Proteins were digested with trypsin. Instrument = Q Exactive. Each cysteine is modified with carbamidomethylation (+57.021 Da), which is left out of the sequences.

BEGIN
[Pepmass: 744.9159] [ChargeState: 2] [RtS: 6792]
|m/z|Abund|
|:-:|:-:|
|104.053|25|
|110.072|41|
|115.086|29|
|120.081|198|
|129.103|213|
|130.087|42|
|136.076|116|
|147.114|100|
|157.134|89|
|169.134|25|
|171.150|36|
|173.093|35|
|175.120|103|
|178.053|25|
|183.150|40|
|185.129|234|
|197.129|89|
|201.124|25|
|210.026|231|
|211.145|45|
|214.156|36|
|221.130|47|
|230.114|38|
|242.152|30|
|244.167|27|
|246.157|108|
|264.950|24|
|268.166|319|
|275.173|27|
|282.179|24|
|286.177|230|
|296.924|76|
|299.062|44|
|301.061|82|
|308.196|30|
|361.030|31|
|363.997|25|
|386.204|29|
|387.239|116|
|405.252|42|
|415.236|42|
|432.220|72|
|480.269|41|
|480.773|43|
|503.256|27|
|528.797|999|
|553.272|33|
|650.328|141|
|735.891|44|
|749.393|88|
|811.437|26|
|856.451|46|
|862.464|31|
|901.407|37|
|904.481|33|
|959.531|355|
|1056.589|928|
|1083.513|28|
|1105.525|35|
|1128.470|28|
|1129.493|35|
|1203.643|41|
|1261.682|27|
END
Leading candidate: LATFPPLVFAGEAR, probability 0.99
Mods: none | Chemical formula: C71H109N17O18 | Theoretical neutral mass: 1487.8136 Da | Error: +2.4 ppm | Matched intensity: 67% | Bond coverage: 11 of 13 | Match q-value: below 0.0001 | Order taken from the database: L1-A2, G11-E12
Fragment ions:
mz,ion
175.12,y1+
246.16,y2+
432.22,y4+
503.26,y5+
650.33,y6+
749.39,y7+
862.46,y8+
959.53,y9+
480.27,y9++
1056.59,y10+
528.80,y10++
1203.64,y11+
185.13,b2+
286.18,b3+
268.17,b3-H2O+
415.24,b4-H2O+
157.13,a2+
173.09,int(AT)
183.15,int(PL-CO)
211.15,int(PL)
308.20,int(PPL)
120.08,immonium F
480.77,y9++ M+1